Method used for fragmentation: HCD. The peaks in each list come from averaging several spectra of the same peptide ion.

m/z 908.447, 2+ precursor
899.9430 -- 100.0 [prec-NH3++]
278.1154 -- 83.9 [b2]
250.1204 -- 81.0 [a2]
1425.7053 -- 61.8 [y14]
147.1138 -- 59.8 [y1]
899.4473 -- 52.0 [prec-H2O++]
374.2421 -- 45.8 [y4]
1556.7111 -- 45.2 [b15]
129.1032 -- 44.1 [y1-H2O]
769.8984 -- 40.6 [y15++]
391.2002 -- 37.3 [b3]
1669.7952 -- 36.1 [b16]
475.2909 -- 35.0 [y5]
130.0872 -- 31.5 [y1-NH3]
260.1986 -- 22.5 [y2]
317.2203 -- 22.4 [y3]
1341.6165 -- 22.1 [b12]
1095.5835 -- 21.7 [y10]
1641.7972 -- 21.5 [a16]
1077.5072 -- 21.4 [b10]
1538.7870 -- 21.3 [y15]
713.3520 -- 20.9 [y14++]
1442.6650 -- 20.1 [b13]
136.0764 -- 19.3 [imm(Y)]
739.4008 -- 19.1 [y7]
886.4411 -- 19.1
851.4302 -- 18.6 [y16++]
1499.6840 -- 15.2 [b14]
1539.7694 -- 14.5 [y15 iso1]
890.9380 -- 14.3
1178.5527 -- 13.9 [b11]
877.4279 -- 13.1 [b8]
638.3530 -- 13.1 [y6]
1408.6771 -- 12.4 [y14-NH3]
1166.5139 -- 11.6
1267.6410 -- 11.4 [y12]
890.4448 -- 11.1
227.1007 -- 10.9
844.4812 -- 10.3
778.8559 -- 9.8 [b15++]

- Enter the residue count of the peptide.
  The peptide has 17 residues.

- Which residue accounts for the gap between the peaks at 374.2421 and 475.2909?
  The gap amounts to 101.0488; the matching residue is threonine (T) at residue mass 101.0477.

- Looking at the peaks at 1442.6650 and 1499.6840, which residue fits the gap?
  It works out to 57.0190, which fits glycine (G) (residue mass 57.0215).

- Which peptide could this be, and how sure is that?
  {"NYIGTGDRAETYTGGLK": "secure, 99%"}

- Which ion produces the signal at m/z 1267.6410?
  m/z 1267.6410: y12, the last 12 residues (GDRAETYTGGLK), charge 1+.

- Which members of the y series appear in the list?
  y1, y2, y3, y4, y5, y6, y7, y10, y12, y14, y15 and y16.

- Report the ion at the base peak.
  m/z 899.9430 corresponds to prec-NH3++, i.e. the whole peptide after loss of ammonia.

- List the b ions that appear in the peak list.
  b2, b3, b8, b10, b11, b12, b13, b14, b15 and b16.